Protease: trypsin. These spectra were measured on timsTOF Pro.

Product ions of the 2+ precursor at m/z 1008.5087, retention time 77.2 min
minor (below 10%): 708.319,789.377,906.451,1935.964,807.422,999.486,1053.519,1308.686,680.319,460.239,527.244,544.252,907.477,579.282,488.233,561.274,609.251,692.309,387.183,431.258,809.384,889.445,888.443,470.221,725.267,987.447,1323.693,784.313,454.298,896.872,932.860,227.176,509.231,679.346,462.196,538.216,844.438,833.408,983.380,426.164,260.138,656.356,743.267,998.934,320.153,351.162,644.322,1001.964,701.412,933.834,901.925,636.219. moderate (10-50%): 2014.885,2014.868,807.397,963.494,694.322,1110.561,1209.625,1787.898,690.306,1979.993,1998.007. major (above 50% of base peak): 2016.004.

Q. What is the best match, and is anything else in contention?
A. EVTGTGYVVFGVITTESEK (prob. 99%)

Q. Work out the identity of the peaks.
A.
- y(6), 694.322
- y(9), 963.494
- y(12), 1308.686
- y(17), 1787.898
- b(4), 387.183
- b(5), 488.233
- b(7), 708.319
- b(8), 807.397
- b(9), 906.451
- b(10), 1053.519
- b(12), 1209.625
- y(8)-NH3, 889.445
- b(5)-H2O, 470.221
- b(6)-H2O, 527.244
- b(7)-H2O, 690.306
- b(8)-H2O, 789.377
- b(9)-H2O, 888.443
- a(5), 460.239
- a(7), 680.319
- p, 2016.004

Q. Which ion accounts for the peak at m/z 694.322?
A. Ion: y(6). m/z: 694.322. Corresponds to the last 6 residues (TTESEK), charge 1+.

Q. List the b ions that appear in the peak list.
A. b4, b5, b7, b8, b9, b10 and b12.

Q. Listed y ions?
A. y6, y9, y12 and y17.